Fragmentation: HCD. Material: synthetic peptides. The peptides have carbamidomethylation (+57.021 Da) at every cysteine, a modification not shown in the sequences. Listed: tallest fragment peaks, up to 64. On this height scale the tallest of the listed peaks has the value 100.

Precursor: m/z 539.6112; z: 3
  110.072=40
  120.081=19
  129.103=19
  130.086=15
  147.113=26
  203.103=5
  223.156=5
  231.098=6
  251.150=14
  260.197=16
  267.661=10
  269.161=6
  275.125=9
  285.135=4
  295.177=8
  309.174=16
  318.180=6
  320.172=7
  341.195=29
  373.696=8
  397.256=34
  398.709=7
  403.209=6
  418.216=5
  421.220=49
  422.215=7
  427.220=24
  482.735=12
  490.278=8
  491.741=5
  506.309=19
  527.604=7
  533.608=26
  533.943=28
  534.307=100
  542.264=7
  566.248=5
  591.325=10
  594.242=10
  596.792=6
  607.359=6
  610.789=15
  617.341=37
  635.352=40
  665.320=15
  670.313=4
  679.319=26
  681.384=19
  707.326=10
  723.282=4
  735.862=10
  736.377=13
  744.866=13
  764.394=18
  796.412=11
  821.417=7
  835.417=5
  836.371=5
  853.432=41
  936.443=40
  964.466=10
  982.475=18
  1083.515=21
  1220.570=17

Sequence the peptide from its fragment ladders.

A neutral mass of 1615.812 Da follows from the precursor at m/z 539.6112 with charge 3+.

y series read C-terminus first; origin at water plus a proton (19.018):
y1 147.113: +128.095 = K
y2 260.197: +113.084 = L/I
y3 397.256: +137.059 = H
y5 681.384: +284.128 = perhaps F + H (order unknown)
y6 796.412: +115.028 = D
y7 853.432: +57.020 = G
y8 982.475: +129.043 = E
What remains between the final y ion and the whole peptide (MH+)? 634.34 = a gap, not read here

The b ladder begins at 1.007 (a proton) and is read from the N-terminus:
b2 320.172: +319.165 = perhaps R + Y (order unknown)
b3 421.220: +101.048 = T
b4 534.307: +113.087 = L/I
b5 635.352: +101.045 = T
b6 764.394: +129.042 = E
b7 821.417: +57.023 = G
b8 936.443: +115.026 = D
b9 1083.515: +147.072 = F
b10 1220.570: +137.055 = H
Whole peptide (MH+, less water) minus the last b ion: 378.24 = a gap, not read here

So far the sequence reads [319.165]TLTEGDFHHLK, with masses in place of the unread parts. Leu and Ile weigh the same, so both are written L.

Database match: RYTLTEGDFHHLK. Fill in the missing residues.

The gap of 319.165 is RY, calculated 319.164.
The whole peptide comes to 1615.811 Da, against 1615.812 measured.

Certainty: 99%
Peak annotations: 110.07 imm(H), 120.08 imm(F), 129.10 y1-18, 130.09 y1-17, 147.11 y1, 203.10 internal-TE-28, 223.16 internal-HL-28, 231.10 internal-TE, 251.15 internal-HL, 260.20 y2, 267.66 y4^2, 275.13 internal-HH, 285.14 internal-FH, 309.17 b5-18^2, 318.18 b5^2, 320.17 b2, 341.20 y5^2, 373.70 b6-18^2, 397.26 y3, 398.71 y6^2, 403.21 b3-18, 418.22 y7-18^2, 421.22 b3, 427.22 y7^2, 482.74 y8-18^2, 491.74 y8^2, 506.31 a4, 533.61 prec-18^3, 533.94 prec-18^3 M+1, 534.31 b4, 542.26 b9^2, 607.36 a5, 610.79 b10^2, 617.34 b5-18, 635.35 b5, 670.31 b11-18^2, 679.32 b11^2, 681.38 y5, 735.86 b12^2, 764.39 b6, 796.41 y6, 821.42 b7, 835.42 y7-18, 853.43 y7, 936.44 b8, 964.47 y8-18, 982.48 y8, 1083.52 b9, 1220.57 b10